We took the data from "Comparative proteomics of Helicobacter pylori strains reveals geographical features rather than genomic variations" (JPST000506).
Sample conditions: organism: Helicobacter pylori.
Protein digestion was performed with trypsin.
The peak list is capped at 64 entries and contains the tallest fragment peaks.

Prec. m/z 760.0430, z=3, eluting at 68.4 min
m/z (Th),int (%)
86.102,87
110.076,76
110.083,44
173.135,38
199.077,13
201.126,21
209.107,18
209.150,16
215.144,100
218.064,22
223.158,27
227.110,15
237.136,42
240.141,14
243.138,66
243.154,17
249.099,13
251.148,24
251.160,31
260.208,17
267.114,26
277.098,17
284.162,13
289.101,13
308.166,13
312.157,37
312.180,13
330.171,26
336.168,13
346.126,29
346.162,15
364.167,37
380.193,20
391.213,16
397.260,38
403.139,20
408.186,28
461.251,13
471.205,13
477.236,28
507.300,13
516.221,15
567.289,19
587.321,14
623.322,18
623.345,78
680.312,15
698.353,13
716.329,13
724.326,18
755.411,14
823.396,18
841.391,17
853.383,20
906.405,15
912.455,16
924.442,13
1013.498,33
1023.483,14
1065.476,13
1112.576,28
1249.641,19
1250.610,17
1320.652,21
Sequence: IESLGC[+57.0215]ANIAHVTASMPEHLK
Assignment confidence: 99%
Share of listed intensity explained: 38%
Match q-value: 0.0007
Taxon: Helicobacter pylori
Stretches of unproven order: I1-E2, L4-I9, S15-M16, P17-E18, H19-K21
Interpreted peaks: {"215.144": "a(2)", "243.138": "b(2)", "289.101": "internal GC[+57.0215]A", "308.166": "internal AHV", "312.157": "b(3)-H2O", "312.180": "y(5)++", "330.171": "b(3)", "364.167": "internal PEH", "380.193": "internal EHL", "397.260": "y(3)", "403.139": "internal GC[+57.0215]AN", "623.345": "y(5)", "823.396": "y(7)-H2O", "841.391": "y(7)", "912.455": "y(8)", "1013.498": "y(9)", "1112.576": "y(10)", "1249.641": "y(11)", "1320.652": "y(12)"}